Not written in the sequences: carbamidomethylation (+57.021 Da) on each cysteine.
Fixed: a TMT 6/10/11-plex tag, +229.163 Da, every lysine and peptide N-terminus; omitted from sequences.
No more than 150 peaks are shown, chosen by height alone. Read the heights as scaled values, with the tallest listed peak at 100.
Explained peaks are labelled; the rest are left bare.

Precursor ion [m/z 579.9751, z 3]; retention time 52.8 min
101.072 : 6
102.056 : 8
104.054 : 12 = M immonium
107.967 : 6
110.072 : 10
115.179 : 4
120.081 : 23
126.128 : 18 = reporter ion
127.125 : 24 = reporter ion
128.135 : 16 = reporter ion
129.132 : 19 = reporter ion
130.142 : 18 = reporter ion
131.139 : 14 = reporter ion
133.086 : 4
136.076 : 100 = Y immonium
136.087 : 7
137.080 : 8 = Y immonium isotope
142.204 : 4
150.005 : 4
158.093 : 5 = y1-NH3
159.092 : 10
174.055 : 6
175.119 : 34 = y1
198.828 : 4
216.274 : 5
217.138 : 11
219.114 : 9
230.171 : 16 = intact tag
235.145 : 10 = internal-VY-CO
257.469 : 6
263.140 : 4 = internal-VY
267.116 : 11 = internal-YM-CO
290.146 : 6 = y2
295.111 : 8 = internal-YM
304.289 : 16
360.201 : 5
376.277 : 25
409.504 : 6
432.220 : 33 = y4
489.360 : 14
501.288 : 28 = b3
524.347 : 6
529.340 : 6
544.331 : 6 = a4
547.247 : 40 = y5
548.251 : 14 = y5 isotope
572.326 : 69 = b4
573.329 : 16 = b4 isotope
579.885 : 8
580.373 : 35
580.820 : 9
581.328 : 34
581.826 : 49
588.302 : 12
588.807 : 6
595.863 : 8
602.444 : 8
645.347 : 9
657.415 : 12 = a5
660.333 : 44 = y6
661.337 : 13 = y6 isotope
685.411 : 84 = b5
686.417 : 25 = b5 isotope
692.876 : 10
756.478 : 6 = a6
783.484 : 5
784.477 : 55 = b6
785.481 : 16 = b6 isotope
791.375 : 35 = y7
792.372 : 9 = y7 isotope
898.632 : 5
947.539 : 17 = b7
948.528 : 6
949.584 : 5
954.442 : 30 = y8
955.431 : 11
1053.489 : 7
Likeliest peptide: GVN[Deamidated]AIVYMIDAADR (95%)
PTMs: deamidation on N3 | Elemental formula: C73[13C]4H125N18[15N]O24S | Monoisotopic mass: 1736.8970 Da | Precursor mass error: +3.7 ppm | Cleavages seen: 10 of 13 | Protein match: ADP-ribosylation factor-like protein 8B (Arl8b, Q66HA6)

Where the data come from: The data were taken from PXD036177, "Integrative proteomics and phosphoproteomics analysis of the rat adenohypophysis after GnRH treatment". The material is from Rattus norvegicus. Sample conditions: material: adenohypophysis; multiplexed conditions: negative control and GnRH (gonadorelin) treated. Protease: trypsin. Run on Q Exactive HF, fragmented with HCD.